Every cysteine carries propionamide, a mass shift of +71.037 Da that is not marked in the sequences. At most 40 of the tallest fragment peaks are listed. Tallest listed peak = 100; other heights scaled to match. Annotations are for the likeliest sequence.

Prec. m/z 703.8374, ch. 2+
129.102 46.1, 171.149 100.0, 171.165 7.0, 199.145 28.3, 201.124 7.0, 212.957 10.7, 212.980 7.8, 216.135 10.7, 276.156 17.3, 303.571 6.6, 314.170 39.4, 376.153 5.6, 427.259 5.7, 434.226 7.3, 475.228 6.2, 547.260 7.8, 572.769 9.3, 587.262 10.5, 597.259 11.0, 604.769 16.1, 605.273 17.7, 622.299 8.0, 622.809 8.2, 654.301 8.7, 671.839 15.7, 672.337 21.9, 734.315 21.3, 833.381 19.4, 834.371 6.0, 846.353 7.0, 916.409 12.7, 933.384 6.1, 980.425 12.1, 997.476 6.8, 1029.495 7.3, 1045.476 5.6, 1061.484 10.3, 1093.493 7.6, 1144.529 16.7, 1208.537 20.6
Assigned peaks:
171.149 a2+
199.145 b2+
216.135 int SK
276.156 y2+
314.170 b3+
376.153 int DLM[+15.9949]
427.259 b4+
434.226 y4+
547.260 y9++
572.769 y10-CH4SO++
597.259 y5+
604.769 y10++
605.273 y10++ isotope
654.301 y11++
671.839 parent-CH4SO++
672.337 parent-CH4SO++ isotope
734.315 y6+
833.381 y7+
980.425 y8+
1093.493 y9+
1144.529 y10-CH4SO+
1208.537 y10+
Suggested sequence: VVDLM[+15.9949]VHM[+31.9898]ASKE (probable)
Mods: oxidation on M5 and dioxidation on M8
Molecular formula: C58H99N15O21S2
Precursor mass error: +1.5 ppm
Explained intensity: 70%
Bonds covered: 9 of 11
Observed mass: 1405.660 Da

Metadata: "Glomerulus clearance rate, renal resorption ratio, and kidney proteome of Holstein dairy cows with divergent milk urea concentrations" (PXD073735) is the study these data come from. Organism(s): Bos taurus. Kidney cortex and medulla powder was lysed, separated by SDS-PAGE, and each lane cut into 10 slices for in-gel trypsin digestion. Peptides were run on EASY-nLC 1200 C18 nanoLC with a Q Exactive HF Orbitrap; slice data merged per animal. The sample: strain: German Holstein; material: kidney cortex and medulla; medium: total mixed ration, 15% crude protein. Digestion: trypsin. MS instrument: Q Exactive HF.